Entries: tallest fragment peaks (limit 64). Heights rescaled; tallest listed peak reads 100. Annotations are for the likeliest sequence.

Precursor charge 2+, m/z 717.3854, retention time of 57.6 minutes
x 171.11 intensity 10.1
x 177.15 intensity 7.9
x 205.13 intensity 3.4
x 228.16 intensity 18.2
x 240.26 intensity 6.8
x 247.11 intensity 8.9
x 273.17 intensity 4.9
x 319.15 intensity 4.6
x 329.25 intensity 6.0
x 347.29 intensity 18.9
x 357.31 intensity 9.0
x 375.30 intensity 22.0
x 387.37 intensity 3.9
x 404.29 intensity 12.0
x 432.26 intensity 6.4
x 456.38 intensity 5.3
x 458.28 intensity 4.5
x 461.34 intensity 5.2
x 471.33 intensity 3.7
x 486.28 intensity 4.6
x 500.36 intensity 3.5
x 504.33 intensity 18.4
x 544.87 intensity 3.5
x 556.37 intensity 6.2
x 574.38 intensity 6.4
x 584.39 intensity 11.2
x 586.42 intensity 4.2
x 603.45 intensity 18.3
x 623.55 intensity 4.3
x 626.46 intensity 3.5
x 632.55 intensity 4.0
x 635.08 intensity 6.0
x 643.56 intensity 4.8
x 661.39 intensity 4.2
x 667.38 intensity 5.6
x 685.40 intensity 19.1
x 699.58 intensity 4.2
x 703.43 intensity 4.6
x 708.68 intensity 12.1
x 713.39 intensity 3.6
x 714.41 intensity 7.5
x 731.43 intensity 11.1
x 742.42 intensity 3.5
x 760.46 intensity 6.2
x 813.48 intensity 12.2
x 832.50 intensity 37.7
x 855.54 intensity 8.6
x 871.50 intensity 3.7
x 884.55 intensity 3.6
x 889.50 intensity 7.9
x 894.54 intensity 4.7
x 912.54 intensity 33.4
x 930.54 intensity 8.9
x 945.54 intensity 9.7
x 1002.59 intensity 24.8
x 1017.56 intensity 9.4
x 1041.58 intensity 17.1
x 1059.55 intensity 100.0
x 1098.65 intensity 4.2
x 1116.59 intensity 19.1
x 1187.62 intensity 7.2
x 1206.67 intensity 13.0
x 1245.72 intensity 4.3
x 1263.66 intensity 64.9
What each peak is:
247.11	y2 +VE
504.33	y4 +EK
603.45	y5 +V
731.43	y6 +Q
832.50	y7 +T
945.54	y8 +L
1002.59	y9 +G
1059.55	y10 +G
1206.67	y11 +F
1263.66	y12 +G
632.55	y12²⁺
171.11	b2 +GI
228.16	b3 +G
432.26	b5 +FG
703.43	b8 +GLT
930.54	b10 +QV
1187.62	b12 +EK
486.28	y4-H2O
586.42	y5-NH3
713.39	y6-H2O
714.41	y6-NH3
1245.72	y12-H2O
471.33	b6-H2O
584.39	b7-H2O
685.40	b8-H2O
813.48	b9-H2O
912.54	b10-H2O
347.29	a4
404.29	a5
461.34	a6
574.38	a7
357.31	b4-H2O or y3-H2O
375.30	y3 or b4
1041.58	b11-H2O or y10-H2O
708.68	prec-H2O²⁺
Likeliest peptide: GIGFGGLTQVEKVE (confidence 99%)
PTMs: none; Molecular formula: C64H104N16O21; Calculated mass: 1432.7562 Da; Mass error: +0.0 ppm; Share of listed intensity explained: 78%; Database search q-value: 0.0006; Protein: Cysteine and glycine-rich protein 3 (CSRP3, A0A6J0SQ70); Location: 181-194; Observed mass: 1432.756 Da; Residues the ladder does not order: G1-I2, E11-K12, V13-E14

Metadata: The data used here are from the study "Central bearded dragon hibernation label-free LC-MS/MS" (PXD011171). This one is from Pogona vitticeps. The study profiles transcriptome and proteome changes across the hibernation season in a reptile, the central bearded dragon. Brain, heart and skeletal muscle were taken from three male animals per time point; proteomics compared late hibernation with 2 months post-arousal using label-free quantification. Proteolytic enzyme: trypsin. The instrument in this experiment was Orbitrap Fusion Lumos. Fragment m/z values are accurate only to about 0.5.